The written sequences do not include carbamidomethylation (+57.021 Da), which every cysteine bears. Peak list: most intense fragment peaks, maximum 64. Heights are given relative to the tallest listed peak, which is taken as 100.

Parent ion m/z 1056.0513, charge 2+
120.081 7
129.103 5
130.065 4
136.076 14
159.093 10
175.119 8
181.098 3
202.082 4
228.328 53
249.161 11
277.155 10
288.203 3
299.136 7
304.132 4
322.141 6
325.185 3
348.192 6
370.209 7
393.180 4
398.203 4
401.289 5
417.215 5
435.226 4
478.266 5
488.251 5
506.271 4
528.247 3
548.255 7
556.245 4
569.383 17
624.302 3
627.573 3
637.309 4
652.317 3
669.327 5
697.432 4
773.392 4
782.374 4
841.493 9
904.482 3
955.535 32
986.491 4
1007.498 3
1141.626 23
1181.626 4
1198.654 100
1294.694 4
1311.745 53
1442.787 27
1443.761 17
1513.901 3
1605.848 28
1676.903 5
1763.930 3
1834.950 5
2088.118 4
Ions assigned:
175.12 → y1
288.20 → y2
401.29 → y3
569.38 → y5
697.43 → y6
841.49 → y8
955.54 → y9
1141.63 → y11
1198.65 → y12
1311.75 → y13
1442.79 → y14
1605.85 → y15
1676.90 → y16
1763.93 → y17
1834.95 → y18
277.16 → b2
348.19 → b3
435.23 → b4
506.27 → b5
669.33 → b6
1181.63 → y12-17
1294.69 → y13-17
417.22 → b4-18
488.25 → b5-18
249.16 → a2
478.27 → a5
304.13 → YAS-18 internal
322.14 → YAS internal
393.18 → YASA internal
136.08 → Imm-Y
Candidate: LYASAYMLGSVNGSQPALLR
Reliability: 99%
PTMs: none
Share of listed intensity explained: 70%
Source protein: Tfp pilus assembly protein PilW (NCTC10529_01295, A0AAX2J5G7)
Protein's organism: Kingella kingae
Measured neutral mass: 2110.088 Da

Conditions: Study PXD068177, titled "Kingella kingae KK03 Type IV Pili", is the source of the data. Organism(s): Kingella kingae PYKK081. Sample details: strain: KK03; genotype: wild type; material: purified type IV pili; medium: chocolate agar. The protease here was trypsin. MS instrument: Orbitrap Exploris 480.